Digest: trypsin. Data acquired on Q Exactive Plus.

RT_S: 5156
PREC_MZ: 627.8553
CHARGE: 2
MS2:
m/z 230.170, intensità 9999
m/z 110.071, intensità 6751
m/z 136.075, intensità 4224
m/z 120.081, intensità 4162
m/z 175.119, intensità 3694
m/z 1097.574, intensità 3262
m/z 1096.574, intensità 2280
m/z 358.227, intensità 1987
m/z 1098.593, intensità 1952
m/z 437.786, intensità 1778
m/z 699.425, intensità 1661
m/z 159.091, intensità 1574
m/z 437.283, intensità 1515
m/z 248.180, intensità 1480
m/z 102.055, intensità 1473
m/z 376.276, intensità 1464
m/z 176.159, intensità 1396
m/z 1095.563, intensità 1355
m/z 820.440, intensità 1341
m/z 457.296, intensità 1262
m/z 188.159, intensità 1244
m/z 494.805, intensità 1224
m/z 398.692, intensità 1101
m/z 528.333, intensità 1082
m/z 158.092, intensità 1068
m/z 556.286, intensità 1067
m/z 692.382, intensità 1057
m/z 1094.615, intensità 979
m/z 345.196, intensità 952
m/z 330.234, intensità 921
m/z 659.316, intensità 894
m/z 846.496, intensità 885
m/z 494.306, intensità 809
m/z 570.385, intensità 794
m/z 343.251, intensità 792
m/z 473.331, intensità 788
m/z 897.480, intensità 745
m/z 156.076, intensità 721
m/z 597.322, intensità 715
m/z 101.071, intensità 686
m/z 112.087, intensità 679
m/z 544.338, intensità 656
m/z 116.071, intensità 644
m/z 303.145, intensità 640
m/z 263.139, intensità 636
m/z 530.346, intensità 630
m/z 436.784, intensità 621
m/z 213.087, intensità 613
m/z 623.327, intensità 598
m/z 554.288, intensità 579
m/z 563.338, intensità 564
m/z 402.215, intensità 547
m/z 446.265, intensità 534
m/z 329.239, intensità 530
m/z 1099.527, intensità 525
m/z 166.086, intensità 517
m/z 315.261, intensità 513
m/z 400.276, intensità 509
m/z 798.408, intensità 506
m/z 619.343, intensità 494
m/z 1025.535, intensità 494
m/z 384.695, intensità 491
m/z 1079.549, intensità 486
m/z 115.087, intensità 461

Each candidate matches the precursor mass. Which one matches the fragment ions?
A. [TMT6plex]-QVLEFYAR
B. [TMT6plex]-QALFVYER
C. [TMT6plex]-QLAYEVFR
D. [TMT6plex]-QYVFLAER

A, namely [TMT6plex]-QVLEFYAR. The b and y ion matches total 9 for A, 3 for B, 3 for C and 3 for D.

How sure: 0.99
Fragment ions:
101.071 imm Q
102.055 imm E
112.087 imm R-NH3
120.081 imm F
136.075 imm Y
158.092 y1-NH3
175.119 y1
230.170 whole tag
330.234 a1
358.227 b1
457.296 b2
556.286 y4
570.385 b3
619.343 p-NH3 2+
699.425 b4
798.408 y6
846.496 b5
897.480 y7